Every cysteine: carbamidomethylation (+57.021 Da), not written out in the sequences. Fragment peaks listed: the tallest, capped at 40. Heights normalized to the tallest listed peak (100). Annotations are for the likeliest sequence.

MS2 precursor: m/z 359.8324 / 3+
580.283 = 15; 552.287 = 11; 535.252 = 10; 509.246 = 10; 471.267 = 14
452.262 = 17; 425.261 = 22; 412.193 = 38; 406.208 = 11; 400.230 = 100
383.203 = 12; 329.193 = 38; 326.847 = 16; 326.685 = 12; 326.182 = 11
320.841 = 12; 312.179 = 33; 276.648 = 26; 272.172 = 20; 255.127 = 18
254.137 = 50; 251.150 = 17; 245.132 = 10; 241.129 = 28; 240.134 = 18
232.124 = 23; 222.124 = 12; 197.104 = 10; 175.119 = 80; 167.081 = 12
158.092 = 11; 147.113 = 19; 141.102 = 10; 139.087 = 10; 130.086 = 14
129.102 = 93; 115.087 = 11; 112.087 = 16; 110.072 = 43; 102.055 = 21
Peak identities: y1+ +R (175.119); y2+ +P (272.172); y3+ +G (329.193); y4+ +A (400.230); y5+ +A (471.267); y1-NH3+ (158.092); y4-NH3+ (383.203); b2-NH3+ (197.104); b4-H3PO4+ (412.193); b5-H3PO4+ (509.246); b5-H3PO4++ (255.127); b6-H3PO4+ (580.283); internal PAA (240.134); imm(E) (102.055); imm(R-NH3) (112.087)
Proposed peptide: GRES(+79.97)PAAGPR
Confidence: very strong, 99%
Alternatives: none
Formula: C40H69N16O17P | Calculated monoisotopic mass: 1076.4764 Da | Bond coverage: 5 of 9 | Precursor neutral mass: 1076.475 Da | Residues the ladder does not order: G1-P5

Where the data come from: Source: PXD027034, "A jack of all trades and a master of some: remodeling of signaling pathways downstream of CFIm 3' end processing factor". This sample is of Homo sapiens origin. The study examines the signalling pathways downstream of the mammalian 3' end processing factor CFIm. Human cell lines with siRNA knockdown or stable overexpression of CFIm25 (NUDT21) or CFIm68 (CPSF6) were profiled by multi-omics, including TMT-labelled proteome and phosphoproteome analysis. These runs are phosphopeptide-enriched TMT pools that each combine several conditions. The sample: material: cultured cells (cell line). Instrument: Q Exactive HF.